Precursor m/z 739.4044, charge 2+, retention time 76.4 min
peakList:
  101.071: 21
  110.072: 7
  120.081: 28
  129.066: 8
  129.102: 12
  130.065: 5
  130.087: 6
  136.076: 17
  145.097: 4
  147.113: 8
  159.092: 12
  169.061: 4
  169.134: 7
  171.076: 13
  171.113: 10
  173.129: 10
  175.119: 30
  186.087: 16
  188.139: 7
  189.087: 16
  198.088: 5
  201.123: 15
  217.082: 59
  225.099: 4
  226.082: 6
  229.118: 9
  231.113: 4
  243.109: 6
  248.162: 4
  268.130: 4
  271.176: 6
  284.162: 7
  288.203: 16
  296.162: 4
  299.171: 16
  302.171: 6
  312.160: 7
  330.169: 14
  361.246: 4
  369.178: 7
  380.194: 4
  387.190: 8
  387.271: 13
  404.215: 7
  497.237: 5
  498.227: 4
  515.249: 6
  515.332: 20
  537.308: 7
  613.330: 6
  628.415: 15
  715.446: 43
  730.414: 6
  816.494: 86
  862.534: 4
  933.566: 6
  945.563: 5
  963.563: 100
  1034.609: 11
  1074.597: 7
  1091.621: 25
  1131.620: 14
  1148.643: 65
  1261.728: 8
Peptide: TDLGQFTSLQVLR (almost certain)
Calculated monoisotopic mass: 1476.7936 Da
Error: +0.4 ppm
Matched intensity: 76%
Backbone bonds with an ion: 11 of 12
Taxon: Drosophila melanogaster
Precursor neutral mass: 1476.794 Da
Labelled peaks:
m/z 101.071: imm. Q
m/z 120.081: imm. F
m/z 171.113: internal LG
m/z 173.129: internal SL-CO
m/z 175.119: y1
m/z 186.087: internal GQ
m/z 189.087: a2
m/z 201.123: internal SL
m/z 217.082: b2
m/z 229.118: internal DL
m/z 271.176: y2-NH3
m/z 288.203: y2
m/z 299.171: internal LGQ
m/z 302.171: a3
m/z 330.169: b3
m/z 369.178: b4-H2O
m/z 387.190: b4
m/z 387.271: y3
m/z 497.237: b5-H2O
m/z 515.249: b5
m/z 515.332: y4
m/z 537.308: y9-H2O++
m/z 628.415: y5
m/z 715.446: y6
m/z 816.494: y7
m/z 963.563: y8
m/z 1074.597: y9-NH3
m/z 1091.621: y9
m/z 1131.620: y10-NH3
m/z 1148.643: y10
m/z 1261.728: y11

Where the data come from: The sample material stems from Drosophila melanogaster. Enzyme: trypsin. Acquisition details: instrument Q Exactive, fragmentation HCD.